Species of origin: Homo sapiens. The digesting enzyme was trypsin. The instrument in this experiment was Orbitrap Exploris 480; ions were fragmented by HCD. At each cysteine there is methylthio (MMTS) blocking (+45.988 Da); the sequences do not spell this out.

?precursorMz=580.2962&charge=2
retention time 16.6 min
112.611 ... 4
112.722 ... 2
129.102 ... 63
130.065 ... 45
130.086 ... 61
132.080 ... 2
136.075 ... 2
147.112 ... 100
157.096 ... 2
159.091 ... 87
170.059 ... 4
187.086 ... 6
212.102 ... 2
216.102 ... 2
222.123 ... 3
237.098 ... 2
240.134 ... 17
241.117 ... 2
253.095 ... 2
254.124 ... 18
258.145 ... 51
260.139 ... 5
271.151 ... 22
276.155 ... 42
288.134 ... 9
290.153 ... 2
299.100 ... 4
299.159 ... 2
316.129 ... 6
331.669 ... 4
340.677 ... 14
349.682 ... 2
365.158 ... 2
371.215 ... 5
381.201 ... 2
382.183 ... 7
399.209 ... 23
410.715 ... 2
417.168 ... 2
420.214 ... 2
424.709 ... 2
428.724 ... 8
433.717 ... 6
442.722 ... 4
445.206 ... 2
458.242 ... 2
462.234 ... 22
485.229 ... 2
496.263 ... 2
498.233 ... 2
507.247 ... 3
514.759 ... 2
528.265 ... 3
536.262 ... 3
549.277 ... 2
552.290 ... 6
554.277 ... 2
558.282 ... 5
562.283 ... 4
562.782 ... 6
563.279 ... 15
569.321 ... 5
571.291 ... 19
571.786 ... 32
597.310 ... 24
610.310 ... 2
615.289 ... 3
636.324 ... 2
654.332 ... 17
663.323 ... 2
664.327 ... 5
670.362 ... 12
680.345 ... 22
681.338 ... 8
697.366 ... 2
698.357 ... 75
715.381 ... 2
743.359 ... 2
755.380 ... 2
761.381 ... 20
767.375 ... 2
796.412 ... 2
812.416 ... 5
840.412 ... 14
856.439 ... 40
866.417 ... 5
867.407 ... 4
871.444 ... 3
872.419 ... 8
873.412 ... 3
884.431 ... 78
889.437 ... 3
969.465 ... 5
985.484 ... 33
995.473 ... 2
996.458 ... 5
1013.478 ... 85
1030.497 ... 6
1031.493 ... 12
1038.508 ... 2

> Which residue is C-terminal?
Lysine, i.e. K.

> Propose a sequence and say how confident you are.
1. NRQPTTWEK - confident, 99%

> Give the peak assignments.
- 147.11: y1
- 276.16: y2
- 462.23: y3
- 563.28: y4
- 664.33: y5
- 761.38: y6
- 889.44: y7
- 271.15: b2
- 399.21: b3
- 496.26: b4
- 597.31: b5
- 299.16: b5++
- 698.36: b6
- 349.68: b6++
- 884.43: b7
- 442.72: b7++
- 1013.48: b8
- 507.25: b8++
- 129.10: y1-H2O
- 130.09: y1-NH3
- 258.15: y2-H2O
- 445.21: y3-NH3
- 872.42: y7-NH3
- 514.76: y8-NH3++
- 254.12: b2-NH3
- 382.18: b3-NH3
- 290.15: b5-H2O++
- 680.35: b6-H2O
- 340.68: b6-H2O++
- 866.42: b7-H2O
- 867.41: b7-NH3
- 433.72: b7-H2O++
- 995.47: b8-H2O
- 996.46: b8-NH3
- 498.23: b8-H2O++
- 371.22: a3
- 670.36: a6
- 856.44: a7
- 985.48: a8
- 571.29: precursor-H2O++
- 571.79: precursor-NH3++
- 260.14: internal-TW-CO
- 288.13: internal-TW
- 316.13: internal-WE
- 159.09: immonium W

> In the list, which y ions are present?
y1, y2, y3, y4, y5, y6 and y7.